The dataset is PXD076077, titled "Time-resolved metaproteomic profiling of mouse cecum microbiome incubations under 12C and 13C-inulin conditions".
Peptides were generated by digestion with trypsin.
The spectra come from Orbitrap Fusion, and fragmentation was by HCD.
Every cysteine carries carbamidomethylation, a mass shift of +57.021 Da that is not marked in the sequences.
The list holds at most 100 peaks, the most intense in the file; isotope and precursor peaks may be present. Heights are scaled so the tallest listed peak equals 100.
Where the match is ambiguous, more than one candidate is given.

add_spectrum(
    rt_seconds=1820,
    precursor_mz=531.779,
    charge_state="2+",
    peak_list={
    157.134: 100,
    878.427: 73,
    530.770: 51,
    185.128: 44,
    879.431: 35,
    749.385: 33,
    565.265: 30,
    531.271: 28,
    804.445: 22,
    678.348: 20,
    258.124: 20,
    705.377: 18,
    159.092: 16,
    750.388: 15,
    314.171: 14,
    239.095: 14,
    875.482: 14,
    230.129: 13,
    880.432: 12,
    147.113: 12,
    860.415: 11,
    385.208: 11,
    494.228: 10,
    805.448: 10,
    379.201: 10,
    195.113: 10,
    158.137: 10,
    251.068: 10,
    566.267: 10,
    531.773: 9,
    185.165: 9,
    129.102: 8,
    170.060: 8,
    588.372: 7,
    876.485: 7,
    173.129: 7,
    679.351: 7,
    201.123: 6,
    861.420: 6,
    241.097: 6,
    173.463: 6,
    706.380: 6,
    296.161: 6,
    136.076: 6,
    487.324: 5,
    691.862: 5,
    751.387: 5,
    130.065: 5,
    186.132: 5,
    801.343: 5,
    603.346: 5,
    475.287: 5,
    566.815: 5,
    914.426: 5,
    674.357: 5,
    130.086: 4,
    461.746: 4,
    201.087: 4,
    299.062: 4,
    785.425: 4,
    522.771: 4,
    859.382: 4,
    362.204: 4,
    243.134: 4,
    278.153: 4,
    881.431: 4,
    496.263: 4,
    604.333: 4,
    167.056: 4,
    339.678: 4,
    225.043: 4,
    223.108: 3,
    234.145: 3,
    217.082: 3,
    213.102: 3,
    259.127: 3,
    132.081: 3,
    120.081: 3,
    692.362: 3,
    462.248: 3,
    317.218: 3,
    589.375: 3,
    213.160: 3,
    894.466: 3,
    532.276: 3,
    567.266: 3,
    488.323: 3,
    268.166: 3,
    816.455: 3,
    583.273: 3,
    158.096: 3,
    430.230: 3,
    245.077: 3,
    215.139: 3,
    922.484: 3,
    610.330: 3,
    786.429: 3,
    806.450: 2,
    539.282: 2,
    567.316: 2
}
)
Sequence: AIEAIADTMK 0.99
Molecular formula: C45H79N11O16S; Theoretical neutral mass: 1061.5427 Da; Explained intensity: 54%; Cleavages seen: 9 of 9; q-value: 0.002; Precursor neutral mass: 1061.543 Da; Specificity: one end was not made by the enzyme
Assigned peaks:
y1-18 129.10
y1-17 130.09
y1 147.11
a2 157.13
a2 M+1 158.14
b2 185.13
b2 M+1 186.13
int EA 201.09
int IE-28 215.14
int DT 217.08
int IE 243.13
y2 278.15
b3-18 296.16
b3 314.17
y6^2+ 339.68
y3 379.20
b4 385.21
y4 494.23
y9^2+ 496.26
p-18^2+ 522.77
y5 565.27
y5 M+1 566.27
y5 M+2 567.27
y6 678.35
y6 M+1 679.35
y7 749.39
y7 M+1 750.39
y7 M+2 751.39
y8-18 860.42
y8-18 M+1 861.42
y8 878.43
y8 M+1 879.43
y8 M+2 880.43
y8 M+3 881.43